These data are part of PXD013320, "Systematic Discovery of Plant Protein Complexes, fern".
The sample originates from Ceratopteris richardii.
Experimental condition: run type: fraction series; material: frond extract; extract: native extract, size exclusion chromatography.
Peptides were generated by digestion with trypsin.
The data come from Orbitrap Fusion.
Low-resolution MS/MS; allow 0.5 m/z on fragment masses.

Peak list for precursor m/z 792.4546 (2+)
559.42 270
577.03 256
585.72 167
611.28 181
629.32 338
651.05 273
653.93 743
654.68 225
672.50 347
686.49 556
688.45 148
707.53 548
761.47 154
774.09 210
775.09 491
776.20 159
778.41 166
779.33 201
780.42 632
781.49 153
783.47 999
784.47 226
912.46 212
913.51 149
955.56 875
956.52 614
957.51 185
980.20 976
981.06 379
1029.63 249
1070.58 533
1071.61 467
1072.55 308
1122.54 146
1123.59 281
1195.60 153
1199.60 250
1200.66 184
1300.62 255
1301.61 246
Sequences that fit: {"GILTEDPSVLGLITR": "99%"}
Calculated monoisotopic mass: 1582.8930 Da; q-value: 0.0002; From protein: NAD(P)-binding domain-containing protein (KP509_10G087800, A0A8T2U710); Neutral mass: 1582.895 Da
Explained peaks:
y5: 559.42
b6-H2O: 611.28
b6: 629.32
y12^2: 651.05
y6: 672.50
y13^2: 707.53
p-H2O^2: 783.47
b9: 912.46
b9 iso1: 913.51
y9: 955.56
y9 iso1: 956.52
y10: 1070.58
b12: 1195.60
y11: 1199.60
y11 iso1: 1200.66
y12: 1300.62
y12 iso1: 1301.61